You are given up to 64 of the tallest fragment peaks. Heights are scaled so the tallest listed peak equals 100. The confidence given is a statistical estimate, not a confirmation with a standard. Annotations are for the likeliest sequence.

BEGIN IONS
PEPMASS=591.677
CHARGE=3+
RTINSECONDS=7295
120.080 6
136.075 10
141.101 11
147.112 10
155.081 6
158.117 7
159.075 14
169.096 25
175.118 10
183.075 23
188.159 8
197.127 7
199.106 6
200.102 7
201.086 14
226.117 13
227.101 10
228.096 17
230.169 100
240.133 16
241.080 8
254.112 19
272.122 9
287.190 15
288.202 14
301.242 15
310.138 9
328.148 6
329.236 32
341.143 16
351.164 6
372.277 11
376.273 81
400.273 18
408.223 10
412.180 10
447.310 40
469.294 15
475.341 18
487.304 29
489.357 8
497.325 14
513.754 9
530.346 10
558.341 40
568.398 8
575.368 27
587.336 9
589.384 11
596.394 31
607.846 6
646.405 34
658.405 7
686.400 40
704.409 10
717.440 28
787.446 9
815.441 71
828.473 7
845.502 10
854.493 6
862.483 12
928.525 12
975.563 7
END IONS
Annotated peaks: whole tag = 230.169, b1 = 287.190, a2 = 372.277, y1 = 376.273, b2 = 400.273, b3-H2O = 469.294, y2 = 475.341, b3 = 487.304, a4 = 530.346, b4 = 558.341, y3 = 589.384, y4 = 646.405, a5 = 658.405, b5 = 686.400, y5 = 717.440, a6 = 787.446, b6 = 815.441, y6-NH3 = 828.473, y6 = 845.502, b7 = 928.525
Proposed sequence: [TMT6plex]-GISAQEIQAGNVK[TMT6plex]
Estimated probability: 99%
Competing matches: none close
Monoisotopic mass: 1772.0198 Da
Explained intensity: 50%
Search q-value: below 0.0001
Precursor neutral mass: 1772.009 Da
Residues whose order the peaks leave open: none

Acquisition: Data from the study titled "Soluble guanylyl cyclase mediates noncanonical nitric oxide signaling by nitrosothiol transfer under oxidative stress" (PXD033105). The study's record names Mus musculus and Rattus norvegicus. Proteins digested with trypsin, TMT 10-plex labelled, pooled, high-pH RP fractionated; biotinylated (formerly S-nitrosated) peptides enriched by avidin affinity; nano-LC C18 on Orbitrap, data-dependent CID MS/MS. The proteins underwent trypsin digestion. Spectra were acquired on Q Exactive HF.